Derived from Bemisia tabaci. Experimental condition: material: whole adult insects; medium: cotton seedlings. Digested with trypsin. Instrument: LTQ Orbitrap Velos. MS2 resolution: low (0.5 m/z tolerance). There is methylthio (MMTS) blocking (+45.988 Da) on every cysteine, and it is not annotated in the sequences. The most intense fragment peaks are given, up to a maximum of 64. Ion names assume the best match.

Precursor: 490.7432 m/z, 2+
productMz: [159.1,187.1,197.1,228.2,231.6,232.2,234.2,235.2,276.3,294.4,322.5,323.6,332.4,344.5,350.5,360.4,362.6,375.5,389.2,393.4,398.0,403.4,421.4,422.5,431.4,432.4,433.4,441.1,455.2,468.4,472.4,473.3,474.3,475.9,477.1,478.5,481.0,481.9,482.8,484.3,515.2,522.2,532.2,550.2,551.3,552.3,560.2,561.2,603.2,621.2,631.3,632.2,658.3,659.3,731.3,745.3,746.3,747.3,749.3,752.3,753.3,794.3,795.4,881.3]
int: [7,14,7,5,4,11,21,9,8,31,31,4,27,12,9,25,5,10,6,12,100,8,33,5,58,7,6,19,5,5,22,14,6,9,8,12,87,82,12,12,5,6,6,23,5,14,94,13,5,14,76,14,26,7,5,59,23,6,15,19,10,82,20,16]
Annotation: a2 at 159.1 | b2 at 187.1 | y2 at 232.2 | y7++ at 398.0 | y8++ at 441.1 | a5 at 522.2 | b5-H2O at 532.2 | b5 at 550.2 | b5 13C at 551.3 | y5 at 560.2 | y5 13C at 561.2 | b6-H2O at 603.2 | b6 at 621.2 | y6 at 631.3 | y6 13C at 632.2 | b7-H2O at 731.3 | b7 at 749.3 | y7 at 794.3 | y7 13C at 795.4 | y8 at 881.3
Suggested sequence: VSYAEAQGR (0.99)
Chemical formula: C41H65N13O15 | Explained intensity: 41% | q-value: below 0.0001 | Protein match: small monomeric GTPase (BEMITA_LOCUS8483, A0A9P0ADX3) | Residues: 134-142 | Taxon: Bemisia tabaci | Observed mass: 979.472 Da